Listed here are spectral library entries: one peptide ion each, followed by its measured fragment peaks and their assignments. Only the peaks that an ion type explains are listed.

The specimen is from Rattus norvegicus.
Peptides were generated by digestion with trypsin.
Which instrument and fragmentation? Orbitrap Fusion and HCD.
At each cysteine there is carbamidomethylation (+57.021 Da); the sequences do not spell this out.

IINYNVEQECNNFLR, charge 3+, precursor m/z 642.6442
mz 120.08 abund 408 imm F
mz 136.08 abund 999 imm Y
mz 175.12 abund 567 y1+
mz 199.18 abund 923 a2+
mz 227.18 abund 359 b2+
mz 435.27 abund 293 y3+
mz 618.33 abund 324 b5+
mz 663.36 abund 451 y5+
mz 823.39 abund 784 y6+
mz 952.43 abund 695 y7+
mz 1080.49 abund 349 y8+
Reliability: 99%

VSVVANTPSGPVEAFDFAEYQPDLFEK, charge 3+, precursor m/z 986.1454
mz 120.08 abund 451 imm F
mz 129.10 abund 35 y1-H2O+
mz 130.09 abund 38 y1-NH3+
mz 136.08 abund 103 imm Y
mz 147.11 abund 86 y1+
mz 187.11 abund 48 b2+
mz 191.12 abund 42 internal AF-CO
mz 201.09 abund 55 internal EA
mz 213.09 abund 48 internal PD
mz 219.11 abund 59 internal AF
mz 235.11 abund 39 internal FD-CO
mz 258.14 abund 62 y2-H2O+
mz 263.10 abund 76 internal FD
mz 268.17 abund 216 b3-H2O+
mz 276.16 abund 94 y2+
mz 286.18 abund 126 b3+
mz 292.13 abund 62 internal YQ
mz 326.17 abund 90 y5++
mz 334.14 abund 85 internal AFD
mz 348.15 abund 45 internal EAF
mz 357.25 abund 33 a4+
mz 385.24 abund 112 b4+
mz 423.22 abund 191 y3+
mz 438.23 abund 39 internal PSGPV
mz 456.28 abund 59 b5+
mz 463.18 abund 75 internal EAFD
mz 473.24 abund 34 internal PDLF
mz 536.30 abund 125 y4+
mz 553.30 abund 55 b6-NH3+
mz 567.28 abund 125 internal PSGPVE
mz 570.33 abund 48 b6+
mz 602.28 abund 67 internal PDLFE
mz 620.30 abund 41 y10++
mz 651.33 abund 36 y5+
mz 653.36 abund 62 b7-H2O+
mz 654.35 abund 138 b7-NH3+
mz 671.37 abund 133 b7+
mz 748.39 abund 999 y6+
mz 858.43 abund 89 y7-H2O+
mz 859.42 abund 224 y7-NH3+
mz 876.45 abund 193 y7+
mz 895.45 abund 35 b10-NH3+
mz 1039.51 abund 440 y8+
mz 1091.58 abund 40 b12-NH3+
mz 1108.60 abund 38 b12+
mz 1143.54 abund 135 y20++
mz 1150.54 abund 50 y9-H2O+
mz 1168.55 abund 352 y9+
mz 1237.64 abund 32 b13+
mz 1238.63 abund 43 b13+ isotope
mz 1239.59 abund 322 y10+
mz 1291.66 abund 34 b14-NH3+
mz 1308.68 abund 41 b14+
mz 1386.66 abund 140 y11+
mz 1501.68 abund 154 y12+
mz 1570.77 abund 33 b16+
mz 1648.76 abund 75 y13+
mz 1719.80 abund 39 y14+
Reliability: 99%